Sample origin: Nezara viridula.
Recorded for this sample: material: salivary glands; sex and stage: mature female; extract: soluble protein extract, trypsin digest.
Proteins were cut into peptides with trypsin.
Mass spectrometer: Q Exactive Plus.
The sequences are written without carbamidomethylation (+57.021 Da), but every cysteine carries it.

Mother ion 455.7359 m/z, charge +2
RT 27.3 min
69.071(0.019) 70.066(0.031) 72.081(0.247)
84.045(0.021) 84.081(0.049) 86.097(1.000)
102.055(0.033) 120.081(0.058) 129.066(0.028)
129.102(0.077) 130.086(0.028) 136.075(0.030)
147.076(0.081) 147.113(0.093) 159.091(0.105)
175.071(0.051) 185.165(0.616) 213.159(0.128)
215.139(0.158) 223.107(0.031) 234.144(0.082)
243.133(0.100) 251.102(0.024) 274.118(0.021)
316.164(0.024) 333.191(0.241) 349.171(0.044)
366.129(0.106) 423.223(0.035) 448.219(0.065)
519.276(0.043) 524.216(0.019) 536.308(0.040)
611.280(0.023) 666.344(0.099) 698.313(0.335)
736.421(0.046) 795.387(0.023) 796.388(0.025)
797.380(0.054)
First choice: LVSYDWK (confidence 99%)
Monoisotopic mass: 909.4596 Da
Error: -2.6 ppm
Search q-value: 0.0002
Observed mass: 909.457 Da
Residues the ladder does not order: none
Peak labels: immonium V at 72.081, immonium K-NH3 at 84.081, immonium L/I at 86.097, y1-H2O at 129.102, y1-NH3 at 130.086, immonium Y at 136.075, y1 at 147.113, immonium W at 159.091, a2 at 185.165, b2 at 213.159, SY-CO internal at 223.107, SY internal at 251.102, y2-NH3 at 316.164, y2 at 333.191, SYD internal at 366.129, y3 at 448.219, y4 at 611.280, y5 at 698.313, y6 at 797.380